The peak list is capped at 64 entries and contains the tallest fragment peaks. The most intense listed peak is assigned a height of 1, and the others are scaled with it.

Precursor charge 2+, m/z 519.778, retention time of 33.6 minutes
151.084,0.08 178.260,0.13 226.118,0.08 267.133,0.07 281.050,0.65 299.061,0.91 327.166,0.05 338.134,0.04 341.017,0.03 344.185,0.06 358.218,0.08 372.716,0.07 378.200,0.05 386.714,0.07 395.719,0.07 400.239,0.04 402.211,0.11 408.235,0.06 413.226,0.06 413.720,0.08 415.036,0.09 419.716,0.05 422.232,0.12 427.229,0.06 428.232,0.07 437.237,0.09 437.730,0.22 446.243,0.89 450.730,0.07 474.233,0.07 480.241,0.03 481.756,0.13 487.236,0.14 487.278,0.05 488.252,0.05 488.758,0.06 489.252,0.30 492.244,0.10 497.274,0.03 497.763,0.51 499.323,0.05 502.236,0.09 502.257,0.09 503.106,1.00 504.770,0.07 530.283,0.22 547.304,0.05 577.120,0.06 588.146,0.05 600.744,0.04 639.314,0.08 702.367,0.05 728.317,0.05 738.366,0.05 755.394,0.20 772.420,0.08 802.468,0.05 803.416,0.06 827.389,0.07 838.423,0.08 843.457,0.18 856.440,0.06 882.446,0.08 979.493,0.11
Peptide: RSRFPQTF
Confidence: secure
Theoretical neutral mass: 1037.5407 Da
Explained intensity: 15%
Bond coverage: 5 of 7
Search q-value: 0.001
Source protein: Melanoma-associated antigen D1 (MAGED1, Q9Y5V3)
Neutral mass: 1037.541 Da
Residues whose order the peaks leave open: S2-R3, P5-Q6
Explained peaks:
y2: 267.133
b6-NH3^2: 378.200
b6^2: 386.714
b3: 400.239
b7-H2O^2: 428.232
b7^2: 437.237
y4-H2O: 474.233
y4: 492.244
b4-NH3: 530.283
b4: 547.304
y5: 639.314
b6-NH3: 755.394
b6: 772.420
b7-NH3: 856.440
y7: 882.446

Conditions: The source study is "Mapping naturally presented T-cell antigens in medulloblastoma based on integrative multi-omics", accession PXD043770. The sample was sourced from Homo sapiens. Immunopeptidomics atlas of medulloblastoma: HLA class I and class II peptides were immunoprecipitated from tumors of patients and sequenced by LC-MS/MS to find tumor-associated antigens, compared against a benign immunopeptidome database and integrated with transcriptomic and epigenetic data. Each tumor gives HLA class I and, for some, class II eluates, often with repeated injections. Conditions of this sample: material: brain tumor tissue; clinical group: medulloblastoma; extract: HLA class I immunoprecipitation (W6/32). Take into account that no protease digestion was applied to these peptides. The instrument was Orbitrap Fusion Lumos, and the fragmentation method was CID.